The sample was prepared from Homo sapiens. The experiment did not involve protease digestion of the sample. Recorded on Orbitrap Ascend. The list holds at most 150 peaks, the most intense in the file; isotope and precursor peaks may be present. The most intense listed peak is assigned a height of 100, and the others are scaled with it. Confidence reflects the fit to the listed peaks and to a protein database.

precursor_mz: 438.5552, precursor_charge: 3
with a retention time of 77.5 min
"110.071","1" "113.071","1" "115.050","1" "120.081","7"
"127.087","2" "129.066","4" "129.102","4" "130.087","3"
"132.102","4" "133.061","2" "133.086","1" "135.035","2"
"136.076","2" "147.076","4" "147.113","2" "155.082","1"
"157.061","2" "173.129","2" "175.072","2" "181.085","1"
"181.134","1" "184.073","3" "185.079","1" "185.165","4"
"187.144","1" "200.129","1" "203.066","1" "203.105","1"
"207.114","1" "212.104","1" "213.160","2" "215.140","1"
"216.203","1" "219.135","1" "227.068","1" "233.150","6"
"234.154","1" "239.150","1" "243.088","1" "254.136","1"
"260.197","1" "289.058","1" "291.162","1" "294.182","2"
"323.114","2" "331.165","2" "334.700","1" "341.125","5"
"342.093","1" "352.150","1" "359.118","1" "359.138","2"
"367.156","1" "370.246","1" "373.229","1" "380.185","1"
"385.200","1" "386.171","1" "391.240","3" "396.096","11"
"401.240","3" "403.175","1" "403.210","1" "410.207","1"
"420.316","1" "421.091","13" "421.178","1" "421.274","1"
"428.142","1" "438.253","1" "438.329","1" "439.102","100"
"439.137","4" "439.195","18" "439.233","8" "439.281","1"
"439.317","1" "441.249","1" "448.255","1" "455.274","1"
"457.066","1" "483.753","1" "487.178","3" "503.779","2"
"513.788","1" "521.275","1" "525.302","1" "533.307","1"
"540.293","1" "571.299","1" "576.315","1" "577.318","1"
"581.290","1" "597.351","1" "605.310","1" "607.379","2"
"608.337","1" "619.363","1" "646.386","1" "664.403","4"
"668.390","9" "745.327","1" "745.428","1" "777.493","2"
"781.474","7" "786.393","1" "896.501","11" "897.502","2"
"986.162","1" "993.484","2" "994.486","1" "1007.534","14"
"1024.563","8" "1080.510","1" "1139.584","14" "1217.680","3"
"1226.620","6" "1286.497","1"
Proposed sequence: SSDQDIARFFK, confident, 99%
Backbone bonds with an ion: 10 of 10
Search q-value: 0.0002
Measured neutral mass: 1312.644 Da
Residues the ladder does not order: none
Assignments:
- y1 +K, 147.113
- y2 +F, 294.182
- y3 +F, 441.249
- y4 +R, 597.351
- y5 +A, 668.390
- y5^2, 334.700
- y6 +I, 781.474
- y6^2, 391.240
- y7 +D, 896.501
- y8 +Q, 1024.563
- y9 +D, 1139.584
- y10 +S, 1226.620
- b2 +SS, 175.072
- y1-18, 129.102
- y1-17, 130.087
- y8-17, 1007.534
- y8-18^2, 503.779
- b2-18, 157.061
- a2, 147.076
- internal-SD, 203.066
- internal-DQD, 359.118
- Imm-F, 120.081
- y7 isotope, 897.502